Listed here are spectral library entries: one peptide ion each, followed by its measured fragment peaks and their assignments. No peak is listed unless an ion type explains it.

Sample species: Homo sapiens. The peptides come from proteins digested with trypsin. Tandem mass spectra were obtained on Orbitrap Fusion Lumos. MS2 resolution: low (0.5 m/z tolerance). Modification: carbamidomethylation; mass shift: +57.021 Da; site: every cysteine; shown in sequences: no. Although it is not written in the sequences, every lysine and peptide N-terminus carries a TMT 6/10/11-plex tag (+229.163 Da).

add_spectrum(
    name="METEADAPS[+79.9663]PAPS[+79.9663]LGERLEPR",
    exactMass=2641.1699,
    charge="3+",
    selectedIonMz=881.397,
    mz=[272.18, 429.05, 485.50, 568.65, 617.57, 652.76, 701.37, 735.73, 820.27, 833.29, 868.75, 906.41, 907.44, 1137.36, 1143.57, 1144.65, 1186.38, 1311.57, 1312.61, 1409.51, 1410.60],
    intensity=[22, 12, 10, 100, 37, 74, 33, 13, 78, 60, 32, 78, 32, 43, 29, 16, 28, 8, 5, 20, 12],
    annotation=["y(2)", "y(7) 2+", "y(8) 2+", "y(10)-H3PO4 2+ or y(9) 2+", "y(10) 2+", "y(11) 2+ or y(12)-H3PO4 2+", "y(12) 2+", "y(13)-H3PO4 2+", "y(15)-H3PO4 2+", "y(14) 2+", "y(15) 2+", "b(6)", "b(6) M+1", "b(19)-H3PO4 2+", "b(9)-H3PO4", "b(9)-H3PO4 M+1", "b(19) 2+", "b(11)-H3PO4", "b(11)-H3PO4 M+1", "b(11)", "b(11) M+1"]
)
Est. probability: 99%